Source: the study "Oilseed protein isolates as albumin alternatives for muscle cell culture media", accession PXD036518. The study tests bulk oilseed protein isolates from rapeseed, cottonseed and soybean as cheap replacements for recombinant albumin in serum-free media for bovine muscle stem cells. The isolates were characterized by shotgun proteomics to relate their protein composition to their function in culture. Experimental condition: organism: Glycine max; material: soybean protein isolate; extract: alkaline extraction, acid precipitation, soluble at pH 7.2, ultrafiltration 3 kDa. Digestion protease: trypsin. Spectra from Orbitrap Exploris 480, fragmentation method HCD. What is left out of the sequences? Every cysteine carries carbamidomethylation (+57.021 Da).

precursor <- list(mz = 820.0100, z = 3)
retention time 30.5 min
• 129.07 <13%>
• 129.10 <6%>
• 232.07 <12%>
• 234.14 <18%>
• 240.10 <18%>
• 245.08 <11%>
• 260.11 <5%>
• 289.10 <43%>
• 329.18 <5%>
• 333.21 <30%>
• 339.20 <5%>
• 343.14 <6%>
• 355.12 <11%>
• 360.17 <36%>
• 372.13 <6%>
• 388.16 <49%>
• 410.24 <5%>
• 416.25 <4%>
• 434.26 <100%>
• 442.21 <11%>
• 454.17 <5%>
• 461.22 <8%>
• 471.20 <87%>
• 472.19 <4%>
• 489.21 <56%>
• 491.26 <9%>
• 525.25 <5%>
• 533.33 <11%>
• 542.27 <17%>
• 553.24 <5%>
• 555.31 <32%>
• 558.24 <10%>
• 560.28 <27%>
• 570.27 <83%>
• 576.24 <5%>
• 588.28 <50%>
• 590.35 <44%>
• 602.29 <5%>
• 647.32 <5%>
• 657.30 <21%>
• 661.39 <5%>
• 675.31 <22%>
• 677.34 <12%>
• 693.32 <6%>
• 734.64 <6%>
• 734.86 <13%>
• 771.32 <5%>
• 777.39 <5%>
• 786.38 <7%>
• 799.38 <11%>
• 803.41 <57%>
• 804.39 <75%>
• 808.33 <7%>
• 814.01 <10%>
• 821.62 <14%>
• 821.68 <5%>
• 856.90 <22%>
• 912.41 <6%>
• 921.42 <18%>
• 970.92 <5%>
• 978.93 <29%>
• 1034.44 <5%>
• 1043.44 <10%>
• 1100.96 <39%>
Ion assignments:
b2-H2O: 240.10
b3-H2O: 355.12
y9++: 491.26
y10++: 555.31
y12++: 677.34
y13++: 734.86
y14++: 799.38
parent-H2O+++: 814.01
y15++: 856.90
y16-H2O++: 912.41
y16++: 921.42
y17++: 978.93
y18-H2O++: 1034.44
y18++: 1043.44
y19++: 1100.96
First choice: EQDEDEDEDEDKPRPSRPSQG (99%)
Modified residues: none
Elemental formula: C96H148N30O46
Mass error: -3.3 ppm
Matched intensity: 19%
Bonds covered: 10 of 20
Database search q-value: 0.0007
Neutral mass: 2457.008 Da
Termini: one end was not made by the enzyme
Residues whose order the peaks leave open: E1-Q2, E10-D11, P13-G21